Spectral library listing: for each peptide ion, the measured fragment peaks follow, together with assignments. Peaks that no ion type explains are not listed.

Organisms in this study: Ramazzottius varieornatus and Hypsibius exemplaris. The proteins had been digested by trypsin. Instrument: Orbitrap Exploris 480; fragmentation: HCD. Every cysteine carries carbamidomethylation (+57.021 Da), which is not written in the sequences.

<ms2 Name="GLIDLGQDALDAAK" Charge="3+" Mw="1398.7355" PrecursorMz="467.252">
<productMz>147.113 171.113 201.123 218.150 284.196 286.139 289.188 300.156 301.112 342.203 399.223 404.214 512.310 517.297 588.335 703.362 814.388 888.451</productMz>
<RelativeIntensity>308 509 926 373 143 167 528 337 121 130 413 870 116 866 552 999 179 505</RelativeIntensity>
<assignment>"y1" "b2" "y2-NH3" "y2" "b3" "DLG internal" "y3" "DAL internal" "GQD internal" "LID internal" "b4" "y4" "b5" "y5" "y6" "y7" "y8-NH3" "y9"</assignment>
</ms2>
Probability: 0.99

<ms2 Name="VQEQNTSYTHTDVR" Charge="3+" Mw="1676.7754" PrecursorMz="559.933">
<productMz>175.119 200.139 211.107 216.097 228.135 230.114 240.098 258.110 274.187 314.164 354.140 357.176 364.687 389.216 446.220 455.189 489.738 490.260 540.262 588.769 597.279 627.321 652.303 652.796 661.310 716.825 725.831 728.368 780.856 781.354 789.864 891.434 978.463 1079.507 1193.553</productMz>
<RelativeIntensity>107 48 204 31 350 32 132 133 999 59 75 38 43 59 43 111 62 158 58 34 126 235 69 138 52 168 117 296 43 143 37 202 300 149 166</RelativeIntensity>
<assignment>"y1" "a2" "b2-NH3" "NT internal" "b2" "QE-CO internal" "QE-H2O internal" "QE internal" "y2" "y5^2+" "HTD internal" "b3" "y6^2+" "y3" "y7^2+" "THTD internal" "y8^2+" "y4" "y9^2+" "y10-NH3^2+" "y10^2+" "y5" "y11-H2O^2+" "y11-NH3^2+" "y11^2+" "y12-H2O^2+" "y12^2+" "y6" "y13-H2O^2+" "y13-NH3^2+" "y13^2+" "y7" "y8" "y9" "y10"</assignment>
</ms2>
Probability: 0.99

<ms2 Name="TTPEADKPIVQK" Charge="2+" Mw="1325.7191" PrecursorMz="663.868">
<productMz>147.112 175.107 199.108 203.103 227.102 257.161 258.144 275.171 298.140 374.239 413.167 449.771 514.293 541.265 553.813 554.311 562.820 584.375 613.341 712.473 827.498 898.540 1027.576 1124.630</productMz>
<RelativeIntensity>78 151 87 119 135 26 62 51 51 35 51 19 43 60 37 41 999 139 38 64 50 174 98 277</RelativeIntensity>
<assignment>"y1" "a2" "TP internal" "b2" "PE internal" "y2-H2O" "y2-NH3" "y2" "PEA internal" "y3" "PEAD internal" "y8^2+" "y9^2+" "PEADK internal" "y10-H2O^2+" "y10-NH3^2+" "y10^2+" "y5" "y11^2+" "y6" "y7" "y8" "y9" "y10"</assignment>
</ms2>
Probability: 0.99